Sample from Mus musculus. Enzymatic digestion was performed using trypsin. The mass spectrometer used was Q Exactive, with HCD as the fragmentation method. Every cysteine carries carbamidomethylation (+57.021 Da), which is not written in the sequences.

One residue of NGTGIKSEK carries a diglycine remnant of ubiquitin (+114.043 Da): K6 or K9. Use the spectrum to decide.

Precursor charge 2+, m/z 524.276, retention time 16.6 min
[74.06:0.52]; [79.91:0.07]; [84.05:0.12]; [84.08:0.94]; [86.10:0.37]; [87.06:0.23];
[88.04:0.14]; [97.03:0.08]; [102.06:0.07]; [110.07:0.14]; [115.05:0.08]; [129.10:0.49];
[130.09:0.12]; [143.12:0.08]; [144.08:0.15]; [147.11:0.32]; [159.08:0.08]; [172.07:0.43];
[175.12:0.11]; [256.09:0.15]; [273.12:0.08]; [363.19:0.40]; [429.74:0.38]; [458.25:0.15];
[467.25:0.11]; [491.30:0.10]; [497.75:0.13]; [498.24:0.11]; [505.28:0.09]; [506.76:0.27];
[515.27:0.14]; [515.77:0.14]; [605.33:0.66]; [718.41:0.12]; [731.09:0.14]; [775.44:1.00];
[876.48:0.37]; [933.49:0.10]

K6 is the site: NGTGIK(gg)SEK. It is K6, and not K9, that fits y1 at 147.11 and y3 at 363.19.

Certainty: 0.99
Labelled peaks:
mz,ion
74.06,imm(T)
84.05,imm(E-H2O)
84.08,imm(K-NH3)
86.10,imm(L/I)
87.06,a1
102.06,imm(E)
129.10,y1-H2O
130.09,y1-NH3
144.08,a2
147.11,y1
159.08,internal GT
172.07,b2
256.09,b3-NH3
273.12,b3
363.19,y3
429.74,y7-H2O^2+
458.25,y8-H2O^2+
467.25,y8^2+
515.27,parent-H2O^2+
515.77,parent-NH3^2+
605.33,y4
718.41,y5
775.44,y6
876.48,y7
933.49,y8